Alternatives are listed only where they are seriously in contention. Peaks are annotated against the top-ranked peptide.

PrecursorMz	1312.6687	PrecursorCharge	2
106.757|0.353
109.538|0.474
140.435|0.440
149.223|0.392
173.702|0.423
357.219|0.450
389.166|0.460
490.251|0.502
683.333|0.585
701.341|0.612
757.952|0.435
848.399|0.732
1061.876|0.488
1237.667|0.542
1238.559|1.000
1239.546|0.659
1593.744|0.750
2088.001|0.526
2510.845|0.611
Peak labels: y4 at 490.25, y10 at 1238.56, b4 at 389.17, b8 at 701.34, b9 +F at 848.40, y3-H2O at 357.22, b8-H2O at 683.33
Ranking:
- ESTALGAAFLAGLAIGYWNDLDEVK [toss-up, 60%]
Precursor neutral mass: 2623.323 Da

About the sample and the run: Digestion: trypsin. Spectra were recorded on Q Exactive HF using HCD fragmentation.